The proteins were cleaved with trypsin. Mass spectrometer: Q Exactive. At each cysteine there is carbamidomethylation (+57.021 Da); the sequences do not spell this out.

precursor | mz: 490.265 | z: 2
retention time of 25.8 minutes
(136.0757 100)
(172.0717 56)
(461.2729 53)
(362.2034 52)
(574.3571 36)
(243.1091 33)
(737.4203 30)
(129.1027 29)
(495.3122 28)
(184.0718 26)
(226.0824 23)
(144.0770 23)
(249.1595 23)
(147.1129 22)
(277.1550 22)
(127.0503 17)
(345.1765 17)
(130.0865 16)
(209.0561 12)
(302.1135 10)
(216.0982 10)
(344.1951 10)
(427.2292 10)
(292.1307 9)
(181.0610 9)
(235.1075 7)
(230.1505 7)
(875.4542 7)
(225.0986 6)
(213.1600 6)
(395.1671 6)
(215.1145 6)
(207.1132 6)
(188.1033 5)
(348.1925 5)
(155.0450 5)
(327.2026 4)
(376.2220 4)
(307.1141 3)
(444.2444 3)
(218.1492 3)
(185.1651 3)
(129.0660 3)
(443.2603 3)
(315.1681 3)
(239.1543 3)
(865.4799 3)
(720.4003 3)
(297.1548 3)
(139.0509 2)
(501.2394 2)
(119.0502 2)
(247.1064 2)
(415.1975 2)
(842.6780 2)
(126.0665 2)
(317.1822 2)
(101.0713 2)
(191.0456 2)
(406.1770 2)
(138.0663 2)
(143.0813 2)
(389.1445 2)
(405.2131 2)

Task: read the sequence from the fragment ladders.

A precursor at m/z 490.265 with charge 2+ means a neutral mass of 978.515 Da.

y series, read from the C-terminus, beginning at water plus a proton (19.018):
y1 147.1129: +128.0951 = K
y3 362.2034: +215.0905 = maybe N + T, or Q + S; order not shown
y4 461.2729: +99.0695 = V
y5 574.3571: +113.0842 = L/I
y6 737.4203: +163.0632 = Y
y? 865.4799: +128.0596 = maybe Q, or A + G; order not shown
What is left from the last y ion to MH+: 114.04 = N

We read the b series from the N-terminus, starting from a proton (1.007):
b2 172.0717: +171.0644 = maybe G + N; order not shown
b3 243.1091: +71.0374 = A
b4 406.1770: +163.0679 = Y

b 172.0717 plus y 865.4799 differs from the neutral mass plus two protons by 57.02 = G

The steps fix NGAYLV(215.0905 Da)K, where a mass stands for residues that they leave open. Mass does not tell L from I, so L stands for either.

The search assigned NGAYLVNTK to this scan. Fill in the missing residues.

NT accounts for the 215.0905 gap (calc. 215.091).
The whole peptide comes to 978.513 Da, against 978.515 measured.

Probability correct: 99%
Peak annotations: y1 = 147.1129 | y3 = 362.2034 | y4 = 461.2729 | y5 = 574.3571 | y6 = 737.4203 | y8 = 865.4799 | b2 = 172.0717 | b3 = 243.1091 | b4 = 406.1770 | y1-H2O = 129.1027 | y1-NH3 = 130.0865 | y2-H2O = 230.1505 | y3-H2O = 344.1951 | y3-NH3 = 345.1765 | y4-H2O = 443.2603 | y4-NH3 = 444.2444 | y6-NH3 = 720.4003 | b2-NH3 = 155.0450 | b3-H2O = 225.0986 | b3-NH3 = 226.0824 | b4-NH3 = 389.1445 | a2 = 144.0770 | a3 = 215.1145 | int. GA-CO = 101.0713 | int. GA = 129.0660 | int. LV-CO = 185.1651 | int. NT-CO = 188.1033 | int. AY-CO = 207.1132 | int. LV = 213.1600 | int. NT = 216.0982 | int. AY = 235.1075 | int. YL-CO = 249.1595 | int. YL = 277.1550 | int. GAY = 292.1307 | int. VNT-H2O = 297.1548 | int. VNT = 315.1681 | int. LVN = 327.2026 | int. AYL = 348.1925 | int. YLV = 376.2220 | int. GAYL = 405.2131 | immonium Y = 136.0757